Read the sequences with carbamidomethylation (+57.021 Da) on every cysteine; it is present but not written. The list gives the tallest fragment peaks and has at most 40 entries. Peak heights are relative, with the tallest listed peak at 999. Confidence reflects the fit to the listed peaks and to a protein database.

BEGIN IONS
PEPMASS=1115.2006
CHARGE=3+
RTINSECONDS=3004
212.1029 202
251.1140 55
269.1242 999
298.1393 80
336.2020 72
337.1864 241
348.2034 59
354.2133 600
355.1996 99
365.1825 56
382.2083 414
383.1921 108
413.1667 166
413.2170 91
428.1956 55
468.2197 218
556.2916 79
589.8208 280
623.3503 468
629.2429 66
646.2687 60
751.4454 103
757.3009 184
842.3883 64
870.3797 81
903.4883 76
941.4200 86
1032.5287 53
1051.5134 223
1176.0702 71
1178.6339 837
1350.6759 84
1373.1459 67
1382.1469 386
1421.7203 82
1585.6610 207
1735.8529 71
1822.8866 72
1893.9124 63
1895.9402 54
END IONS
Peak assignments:
- 269.1242: internal PNG
- 298.1393: internal PAE
- 348.2034: internal PLH
- 382.2083: internal PNGI
- 413.1667: internal PAED
- 413.2170: y3
- 428.1956: internal PGCL
- 468.2197: b5
- 556.2916: internal PGCLK
- 589.8208: y10²⁺
- 623.3503: y5
- 629.2429: internal PAEDSE
- 751.4454: y6
- 1176.0702: y22²⁺
- 1178.6339: y10
- 1350.6759: y12
- 1373.1459: y26-H2O²⁺
- 1382.1469: y26²⁺
- 1421.7203: y13
- 1735.8529: y16
- 1822.8866: y17
- 1893.9124: y18
Putative IDs:
#1 [Carbamyl]-GVPNGIPAEDSEQLASGQEAGDPGCLKPLHEK	0.90
Modified residues: carbamylation on the N-terminus; Formula: C140H223N41O52S; Bond coverage: 12 of 31; From protein: Integrin alpha-L (ITGAL, P20701); Location: 1130-1161; Organism: Homo sapiens; Observed mass: 3342.580 Da; Residues whose order the peaks leave open: G1-G5, P7-D10, S11-L14, G17-E19, G21-D22, P23-L26, P28-L29, H30-K32

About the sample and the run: Organism(s): Homo sapiens. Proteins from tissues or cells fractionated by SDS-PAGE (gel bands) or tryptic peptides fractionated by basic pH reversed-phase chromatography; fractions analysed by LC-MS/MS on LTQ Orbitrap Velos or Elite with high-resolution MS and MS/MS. Sample conditions: clinical group: histologically normal; time: adult; material: CD4+ T cells; extract: basic reversed-phase peptide fractionation; method: basic reversed-phase fractionation, LTQ Orbitrap Elite; fraction: 19. Peptides were produced with trypsin as the protease. Fragment ions were generated by HCD.